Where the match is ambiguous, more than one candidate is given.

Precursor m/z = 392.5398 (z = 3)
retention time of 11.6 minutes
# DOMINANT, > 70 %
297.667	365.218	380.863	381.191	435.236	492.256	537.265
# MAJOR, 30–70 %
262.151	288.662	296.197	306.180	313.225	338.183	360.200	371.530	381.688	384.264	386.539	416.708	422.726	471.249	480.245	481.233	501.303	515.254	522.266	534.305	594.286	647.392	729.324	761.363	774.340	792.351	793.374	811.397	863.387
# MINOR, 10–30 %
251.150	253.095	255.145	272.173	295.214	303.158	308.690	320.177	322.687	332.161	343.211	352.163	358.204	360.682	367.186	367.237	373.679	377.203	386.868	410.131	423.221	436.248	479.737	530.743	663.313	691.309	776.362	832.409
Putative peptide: KALAES[Dehydrated]GGDFAK
Reliability: likely, 80%
Other contenders: KALAE[Dehydrated]SGGDFAK (unlikely, 10%)
The doubt is over which residue is modified.
Protein match: Elongation factor Ts (tsf, Q1D1I0); Protein's organism: Myxococcus xanthus
Peak labels under the best match: {"b3-H2O": 295.214, "b3-NH3": 296.197, "b3": 313.225, "b7^2": 320.177, "y7^2": 332.161, "y3": 365.218, "b4-NH3": 367.237, "b4": 384.264, "p-H2O^3": 386.539, "p-NH3^3": 386.868, "b10^2": 479.737, "y4": 480.245, "b11^2": 515.254, "y5": 537.265, "y6": 594.286, "y7": 663.313, "y8-H2O": 774.340, "y8": 792.351, "b9-H2O": 793.374, "b9": 811.397, "y9": 863.387}

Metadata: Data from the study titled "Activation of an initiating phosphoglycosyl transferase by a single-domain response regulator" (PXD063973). The analysed material came from Myxococcus xanthus DK 1622. Conditions of this sample: strain: DK1622 background; material: cells. Digestion enzyme: trypsin. MS instrument: Orbitrap Exploris 480 | fragmentation: HCD.